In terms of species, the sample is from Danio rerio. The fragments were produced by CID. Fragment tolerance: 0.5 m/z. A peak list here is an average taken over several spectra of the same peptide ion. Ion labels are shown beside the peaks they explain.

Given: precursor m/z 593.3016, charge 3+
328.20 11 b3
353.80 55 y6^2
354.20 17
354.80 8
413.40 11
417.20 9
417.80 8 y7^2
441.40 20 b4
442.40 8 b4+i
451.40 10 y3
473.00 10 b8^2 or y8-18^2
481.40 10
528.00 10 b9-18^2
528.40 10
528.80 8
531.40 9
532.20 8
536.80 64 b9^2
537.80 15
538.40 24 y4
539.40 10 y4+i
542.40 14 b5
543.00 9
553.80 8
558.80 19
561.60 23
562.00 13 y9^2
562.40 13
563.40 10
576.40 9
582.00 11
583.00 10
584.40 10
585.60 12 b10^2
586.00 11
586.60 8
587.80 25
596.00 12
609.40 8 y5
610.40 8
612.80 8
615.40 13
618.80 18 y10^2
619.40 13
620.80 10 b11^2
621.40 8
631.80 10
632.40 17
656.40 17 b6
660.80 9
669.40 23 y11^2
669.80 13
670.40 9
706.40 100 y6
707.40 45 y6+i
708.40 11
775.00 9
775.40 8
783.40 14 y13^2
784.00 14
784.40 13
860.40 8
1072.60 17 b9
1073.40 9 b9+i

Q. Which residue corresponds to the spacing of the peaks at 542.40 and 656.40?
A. The gap amounts to 114.00; the matching residue is asparagine (N) at residue mass 114.04.

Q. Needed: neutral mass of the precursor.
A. It comes to 1776.883 Da, via (m/z − 1.00728) × 3.

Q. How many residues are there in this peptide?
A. It contains 15 residues.

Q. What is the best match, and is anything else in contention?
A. IVDITNC[Carbamidomethyl]QQPASLYR (0.99)